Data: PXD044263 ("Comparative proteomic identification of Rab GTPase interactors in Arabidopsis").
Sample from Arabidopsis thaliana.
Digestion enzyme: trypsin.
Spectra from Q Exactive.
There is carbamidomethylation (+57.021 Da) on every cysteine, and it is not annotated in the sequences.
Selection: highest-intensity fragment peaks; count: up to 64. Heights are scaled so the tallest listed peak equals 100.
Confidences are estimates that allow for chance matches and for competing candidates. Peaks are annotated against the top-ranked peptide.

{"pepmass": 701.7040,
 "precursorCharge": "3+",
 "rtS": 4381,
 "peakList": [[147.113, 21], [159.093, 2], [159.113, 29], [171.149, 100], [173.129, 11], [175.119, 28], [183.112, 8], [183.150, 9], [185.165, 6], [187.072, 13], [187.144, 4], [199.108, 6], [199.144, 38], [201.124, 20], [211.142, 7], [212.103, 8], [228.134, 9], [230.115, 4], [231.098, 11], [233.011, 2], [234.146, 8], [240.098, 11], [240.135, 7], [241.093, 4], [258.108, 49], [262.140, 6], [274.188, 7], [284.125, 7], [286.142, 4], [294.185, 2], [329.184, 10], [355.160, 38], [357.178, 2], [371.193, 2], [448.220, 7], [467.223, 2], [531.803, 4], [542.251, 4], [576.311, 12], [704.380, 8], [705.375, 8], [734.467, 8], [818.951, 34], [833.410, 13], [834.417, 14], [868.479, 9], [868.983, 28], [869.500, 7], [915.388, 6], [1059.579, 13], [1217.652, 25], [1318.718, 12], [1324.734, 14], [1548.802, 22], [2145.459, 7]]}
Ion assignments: y1 at 147.11, W immonium at 159.09, a2 at 171.15, b2 at 199.14, internal GAV at 228.13, internal EGA-H2O at 240.10, internal EGA at 258.11, y2 at 262.14, internal VEG at 286.14, internal GAVT at 329.18, internal VEGA at 357.18, internal LEQ at 371.19, y3 at 448.22, y4 at 576.31, y5 at 704.38, y6 at 833.41, y8 at 1059.58, y10 at 1217.65, y11 at 1318.72, y13 at 1548.80
Top hit: VVEGAVTETSALLEQKWDK 0.99
Mods: none; Molecular formula: C93H151N23O32; Calculated monoisotopic mass: 2102.0895 Da; Precursor mass error: +0.3 ppm; Matched intensity: 49%; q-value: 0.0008; Residues whose order the peaks leave open: E3-V6, T7-E8, S10-A11